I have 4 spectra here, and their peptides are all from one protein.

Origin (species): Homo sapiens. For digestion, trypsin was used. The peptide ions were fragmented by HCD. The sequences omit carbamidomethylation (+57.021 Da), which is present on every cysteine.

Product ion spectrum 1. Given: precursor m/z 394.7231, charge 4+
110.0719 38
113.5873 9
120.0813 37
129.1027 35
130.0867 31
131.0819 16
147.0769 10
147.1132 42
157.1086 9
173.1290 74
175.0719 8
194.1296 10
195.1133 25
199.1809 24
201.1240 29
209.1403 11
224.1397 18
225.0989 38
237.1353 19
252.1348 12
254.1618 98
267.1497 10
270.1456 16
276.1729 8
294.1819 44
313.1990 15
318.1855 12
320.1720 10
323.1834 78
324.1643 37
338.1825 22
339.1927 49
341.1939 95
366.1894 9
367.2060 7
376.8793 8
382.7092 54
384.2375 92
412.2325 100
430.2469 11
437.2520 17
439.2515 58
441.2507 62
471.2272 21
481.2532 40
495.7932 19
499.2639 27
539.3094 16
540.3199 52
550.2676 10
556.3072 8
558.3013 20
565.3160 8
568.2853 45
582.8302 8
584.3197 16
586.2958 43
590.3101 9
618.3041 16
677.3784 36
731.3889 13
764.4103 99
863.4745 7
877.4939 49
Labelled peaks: 147.11 [y_1] | 294.18 [y_2] | 441.25 [y_3] | 540.32 [y_4] | 677.38 [y_5] | 339.19 [y_5++] | 764.41 [y_6] | 382.71 [y_6++] | 877.49 [y_7] | 439.25 [y_7++] | 495.79 [y_8++] | 539.31 [y_9++] | 582.83 [y_10++] | 254.16 [b_2] | 341.19 [b_3] | 412.23 [b_4] | 499.26 [b_5] | 586.30 [b_6] | 129.10 [y_1-H2O] | 130.09 [y_1-NH3] | 276.17 [y_2-H2O] | 430.25 [y_7-H2O++] | 237.14 [b_2-NH3] | 323.18 [b_3-H2O] | 324.16 [b_3-NH3] | 481.25 [b_5-H2O] | 568.29 [b_6-H2O] | 313.20 [a_3] | 384.24 [a_4] | 558.30 [a_6] | 147.08 [int SS-CO] | 173.13 [int SL-CO] | 175.07 [int SS] | 201.12 [int SL] | 225.10 [int SH] | 320.17 [int LSH-H2O] | 338.18 [int LSH] | 437.25 [int LSHV] | 110.07 [immonium H] | 120.08 [immonium F]
Interpretation: RPSASSLLSHVFFK (prob. 99%)

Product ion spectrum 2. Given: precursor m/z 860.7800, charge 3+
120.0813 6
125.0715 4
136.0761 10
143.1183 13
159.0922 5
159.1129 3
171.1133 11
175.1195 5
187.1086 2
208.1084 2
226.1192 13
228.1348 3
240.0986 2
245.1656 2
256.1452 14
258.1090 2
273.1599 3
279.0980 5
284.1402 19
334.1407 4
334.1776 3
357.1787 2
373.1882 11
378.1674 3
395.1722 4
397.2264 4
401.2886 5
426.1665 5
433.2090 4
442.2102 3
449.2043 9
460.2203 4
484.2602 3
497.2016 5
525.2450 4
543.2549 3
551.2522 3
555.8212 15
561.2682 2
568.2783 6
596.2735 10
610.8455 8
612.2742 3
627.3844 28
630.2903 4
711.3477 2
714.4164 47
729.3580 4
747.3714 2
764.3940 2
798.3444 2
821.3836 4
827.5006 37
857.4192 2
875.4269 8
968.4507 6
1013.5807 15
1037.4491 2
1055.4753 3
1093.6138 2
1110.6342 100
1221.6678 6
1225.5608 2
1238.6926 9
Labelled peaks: 175.12 [y_1] | 401.29 [y_3] | 627.38 [y_5] | 714.42 [y_6] | 827.50 [y_7] | 1013.58 [y_8] | 1110.63 [y_9] | 555.82 [y_9++] | 1238.69 [y_10] | 171.11 [b_2] | 334.18 [b_3] | 449.20 [b_4] | 596.27 [b_5] | 821.38 [b_7] | 968.45 [b_8] | 1093.61 [y_9-NH3] | 1221.67 [y_10-NH3] | 610.85 [y_10-H2O++] | 1225.56 [b_11-H2O] | 143.12 [a_2] | 568.28 [a_5] | 159.11 [int SV-CO] | 187.11 [int SV] | 226.12 [int PQ] | 228.13 [int VQ] | 256.15 [int PW-CO] | 279.10 [int YD] | 284.14 [int PW] | 373.19 [int FPQ] | 378.17 [int VYD] | 397.23 [int PWL] | 426.17 [int YDF] | 460.22 [int PQFS] | 484.26 [int PWLS] | 561.27 [int PQFST] | 120.08 [immonium F] | 136.08 [immonium Y] | 159.09 [immonium W]
Interpretation: AVYDFPQFSTSVQPWLSPELLR (prob. 99%)

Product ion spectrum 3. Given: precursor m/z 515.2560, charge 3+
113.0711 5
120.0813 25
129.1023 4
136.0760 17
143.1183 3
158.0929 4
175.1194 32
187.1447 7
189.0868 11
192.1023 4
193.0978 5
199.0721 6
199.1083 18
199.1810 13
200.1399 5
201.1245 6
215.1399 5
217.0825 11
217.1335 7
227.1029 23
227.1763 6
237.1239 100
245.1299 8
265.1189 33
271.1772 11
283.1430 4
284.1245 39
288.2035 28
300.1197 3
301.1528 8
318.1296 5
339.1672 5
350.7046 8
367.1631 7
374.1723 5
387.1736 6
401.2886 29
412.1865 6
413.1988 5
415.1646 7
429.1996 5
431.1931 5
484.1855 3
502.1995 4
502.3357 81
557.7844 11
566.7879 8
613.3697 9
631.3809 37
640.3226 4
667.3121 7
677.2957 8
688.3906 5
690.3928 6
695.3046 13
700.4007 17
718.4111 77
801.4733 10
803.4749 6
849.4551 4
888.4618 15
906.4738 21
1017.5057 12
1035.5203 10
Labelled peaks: 175.12 [y_1] | 288.20 [y_2] | 401.29 [y_3] | 502.34 [y_4] | 631.38 [y_5] | 718.41 [y_6] | 849.46 [y_7] | 906.47 [y_8] | 1035.52 [y_9] | 566.79 [y_10++] | 640.32 [y_11++] | 265.12 [b_2] | 412.19 [b_3] | 695.30 [b_6] | 158.09 [y_1-NH3] | 271.18 [y_2-NH3] | 613.37 [y_5-H2O] | 700.40 [y_6-H2O] | 350.70 [y_6-H2O++] | 888.46 [y_8-H2O] | 1017.51 [y_9-H2O] | 557.78 [y_10-H2O++] | 677.30 [b_6-H2O] | 237.12 [a_2] | 667.31 [a_6] | 187.14 [int TL-CO] | 189.09 [int SE-CO] | 199.07 [int SE-H2O] | 199.11 [int PE-CO] | 199.18 [int LI-CO] | 215.14 [int TL] | 217.08 [int SE] | 217.13 [int FP-CO] | 227.10 [int PE] | 227.18 [int LI] | 245.13 [int FP] | 284.12 [int PEG] | 300.12 [int SET-H2O] | 318.13 [int SET] | 374.17 [int FPE] | 415.16 [int PEGM] | 431.19 [int FPEG] | 502.20 [int PEGMS] | 120.08 [immonium F] | 136.08 [immonium Y]
Interpretation: TYFPEGMSETLIR (prob. 99%)

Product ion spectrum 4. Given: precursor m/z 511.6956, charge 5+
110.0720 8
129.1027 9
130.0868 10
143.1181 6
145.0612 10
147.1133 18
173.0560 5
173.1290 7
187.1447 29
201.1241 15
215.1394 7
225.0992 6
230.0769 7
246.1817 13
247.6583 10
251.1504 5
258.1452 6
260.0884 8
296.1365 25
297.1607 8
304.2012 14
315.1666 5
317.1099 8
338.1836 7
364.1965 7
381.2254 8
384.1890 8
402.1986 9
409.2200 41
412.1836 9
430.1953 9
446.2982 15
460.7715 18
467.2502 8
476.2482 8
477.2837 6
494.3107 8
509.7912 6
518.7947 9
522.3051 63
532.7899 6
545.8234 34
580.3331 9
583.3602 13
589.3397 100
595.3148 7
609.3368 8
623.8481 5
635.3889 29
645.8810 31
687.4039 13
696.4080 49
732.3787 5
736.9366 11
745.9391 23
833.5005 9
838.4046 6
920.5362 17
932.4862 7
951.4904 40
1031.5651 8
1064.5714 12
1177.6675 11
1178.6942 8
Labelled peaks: 147.11 [y_1] | 246.18 [y_2] | 446.30 [y_4] | 583.36 [y_5] | 833.50 [y_7] | 920.54 [y_8] | 460.77 [y_8++] | 545.82 [y_10++] | 1177.67 [y_11] | 589.34 [y_11++] | 645.88 [y_12++] | 696.41 [y_13++] | 745.94 [y_14++] | 296.14 [b_3] | 409.22 [b_4] | 522.31 [b_5] | 635.39 [b_6] | 951.49 [b_10] | 476.25 [b_10++] | 1064.57 [b_11] | 532.79 [b_11++] | 129.10 [y_1-H2O] | 130.09 [y_1-NH3] | 215.14 [y_4-NH3++] | 580.33 [y_11-H2O++] | 687.40 [y_13-H2O++] | 736.94 [y_14-H2O++] | 623.85 [b_13-H2O++] | 381.23 [a_4] | 494.31 [a_5] | 145.06 [int SG] | 173.06 [int GD] | 173.13 [int IS-CO] | 201.12 [int IS] | 225.10 [int SH] | 230.08 [int GDG] | 251.15 [int HI] | 258.15 [int ISG] | 260.09 [int SGD] | 317.11 [int SGDG] | 338.18 [int SHI] | 110.07 [immonium H]
Interpretation: ASHILISGDGLVTLSGLSHLHSLVK (prob. 99%)

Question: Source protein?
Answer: STE20-related kinase adapter protein beta (STRADB, Q9C0K7).

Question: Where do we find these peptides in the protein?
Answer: TYFPEGMSETLIR (150-162), ASHILISGDGLVTLSGLSHLHSLVK (187-211), AVYDFPQFSTSVQPWLSPELLR (218-239), RPSASSLLSHVFFK (357-370).

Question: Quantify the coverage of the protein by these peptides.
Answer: 18% (74 of 418 residues).